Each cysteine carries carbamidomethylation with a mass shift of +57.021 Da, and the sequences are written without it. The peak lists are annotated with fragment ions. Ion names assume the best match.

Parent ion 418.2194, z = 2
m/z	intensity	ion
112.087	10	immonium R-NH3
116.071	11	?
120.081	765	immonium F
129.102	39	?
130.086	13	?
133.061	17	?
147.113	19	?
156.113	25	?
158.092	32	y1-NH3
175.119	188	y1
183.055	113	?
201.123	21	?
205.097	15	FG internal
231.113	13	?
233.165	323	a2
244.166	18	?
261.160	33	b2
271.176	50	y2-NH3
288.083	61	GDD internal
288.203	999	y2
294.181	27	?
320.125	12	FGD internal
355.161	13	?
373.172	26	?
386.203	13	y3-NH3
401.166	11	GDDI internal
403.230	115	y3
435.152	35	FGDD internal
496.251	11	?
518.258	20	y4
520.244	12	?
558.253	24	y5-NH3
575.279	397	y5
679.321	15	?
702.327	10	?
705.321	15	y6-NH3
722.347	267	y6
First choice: LFGDDIR (99%)
Formula: C37H58N10O12
Theoretical neutral mass: 834.4236 Da
Bond coverage: 6 of 6
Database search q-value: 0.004
Measured neutral mass: 834.424 Da

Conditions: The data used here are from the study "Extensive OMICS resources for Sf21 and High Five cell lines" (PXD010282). The study's record names Spodoptera frugiperda and Trichoplusia ni. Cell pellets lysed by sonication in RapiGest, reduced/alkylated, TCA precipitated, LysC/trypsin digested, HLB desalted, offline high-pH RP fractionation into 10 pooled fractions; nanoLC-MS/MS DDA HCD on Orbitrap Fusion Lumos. Sample conditions: strain: Sf21; material: cells; extract: tryptic peptides, high pH reversed-phase prefractionated; method: MaxQuant Andromeda peak list, HCD FTMS. Digestion enzyme: trypsin. The peak lists were processed by MaxQuant, which moves fragments of known charge to their 1+ m/z.